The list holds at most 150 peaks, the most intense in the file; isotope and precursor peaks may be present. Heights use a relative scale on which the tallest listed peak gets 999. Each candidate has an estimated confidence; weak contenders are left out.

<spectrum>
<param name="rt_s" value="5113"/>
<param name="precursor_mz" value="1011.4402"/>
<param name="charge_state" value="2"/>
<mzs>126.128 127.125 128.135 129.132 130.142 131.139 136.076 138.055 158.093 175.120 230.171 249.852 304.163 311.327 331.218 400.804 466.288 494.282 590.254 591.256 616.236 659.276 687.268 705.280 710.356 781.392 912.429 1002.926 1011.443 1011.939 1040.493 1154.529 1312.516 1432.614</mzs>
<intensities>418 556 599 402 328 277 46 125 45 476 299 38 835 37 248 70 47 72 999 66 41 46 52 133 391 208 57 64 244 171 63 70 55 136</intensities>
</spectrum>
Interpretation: [+229.1629]-TYTDAMQNYN[+0.9840]GNDER (99%)
Monoisotopic mass: 2020.8635 Da; Mass error: +1.1 ppm; Bond coverage: 11 of 14; Protein: Tetraspanin-7 (Tspan7, Q62283); Protein positions: 123-137; Species: Mus musculus; Observed mass: 2020.866 Da
Peaks accounted for: 126.128 = tag reporter, 127.125 = tag reporter, 128.135 = tag reporter, 129.132 = tag reporter, 130.142 = tag reporter, 131.139 = tag reporter, 136.076 = Imm-Y, 158.093 = y1-NH3, 175.120 = y1, 230.171 = tag ion, 304.163 = y2, 331.218 = b1, 466.288 = a2, 494.282 = b2, 590.254 = y5, 591.256 = y5 13C, 687.268 = y6-H2O, 705.280 = y6, 710.356 = b4, 781.392 = b5, 912.429 = b6, 1002.926 = prec-NH3 2+, 1011.443 = prec 2+, 1011.939 = prec 2+ 13C, 1040.493 = b7, 1154.529 = b8, 1312.516 = y11, 1432.614 = b10

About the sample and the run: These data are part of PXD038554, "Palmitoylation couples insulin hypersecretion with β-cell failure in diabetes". The material is from Mus musculus. Islet lysates blocked with MMTS, palmitoylated proteins captured on thiopropyl-sepharose with hydroxylamine cleavage (acyl-RAC), trypsin digested, TMT10plex labelled, nano-LC-MS/MS on Q Exactive HF. Experimental condition: material: pancreatic islets; extract: acyl-RAC palmitoylated protein enrichment. The protease here was trypsin. Instrument used: Q Exactive HF.